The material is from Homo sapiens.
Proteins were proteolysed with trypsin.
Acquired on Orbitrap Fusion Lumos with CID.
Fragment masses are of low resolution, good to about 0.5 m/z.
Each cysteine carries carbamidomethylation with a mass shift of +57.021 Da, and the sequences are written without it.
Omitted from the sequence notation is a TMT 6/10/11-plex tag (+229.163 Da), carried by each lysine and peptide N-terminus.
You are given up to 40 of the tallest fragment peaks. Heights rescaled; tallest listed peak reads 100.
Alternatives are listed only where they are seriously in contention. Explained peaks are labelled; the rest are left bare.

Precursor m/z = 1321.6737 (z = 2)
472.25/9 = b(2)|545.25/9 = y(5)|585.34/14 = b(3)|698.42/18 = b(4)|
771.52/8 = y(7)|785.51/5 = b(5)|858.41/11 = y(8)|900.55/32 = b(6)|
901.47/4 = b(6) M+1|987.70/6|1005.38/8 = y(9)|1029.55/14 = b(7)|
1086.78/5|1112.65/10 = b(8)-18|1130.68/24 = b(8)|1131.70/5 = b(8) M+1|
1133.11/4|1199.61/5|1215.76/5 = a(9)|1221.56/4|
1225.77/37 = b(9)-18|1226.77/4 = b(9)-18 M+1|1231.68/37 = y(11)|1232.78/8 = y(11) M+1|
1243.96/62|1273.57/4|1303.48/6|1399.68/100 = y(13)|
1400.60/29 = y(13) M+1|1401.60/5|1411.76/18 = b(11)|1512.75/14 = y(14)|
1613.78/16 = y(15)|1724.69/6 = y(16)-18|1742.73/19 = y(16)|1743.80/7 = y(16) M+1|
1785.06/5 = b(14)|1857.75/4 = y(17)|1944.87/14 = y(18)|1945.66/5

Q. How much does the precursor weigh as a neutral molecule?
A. Using (m/z − 1.00728) × 2, the mass is 2641.333 Da.

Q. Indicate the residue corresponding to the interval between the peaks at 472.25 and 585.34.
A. The gap comes to 113.09. The residue that fits is leucine or isoleucine (L/I), residue mass 113.08.

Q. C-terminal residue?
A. It is arginine (R).

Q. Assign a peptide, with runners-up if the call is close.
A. ELILSDETLPAPEFSPEPESGR
Match probability: 99%

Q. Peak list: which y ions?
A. y5, y7, y8, y9, y11, y13, y14, y15, y16, y17 and y18.

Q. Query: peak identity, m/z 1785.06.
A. The ion b(14) gives the peak at m/z 1785.06; it corresponds to the first 14 residues (ELILSDETLPAPEF), charge 1+.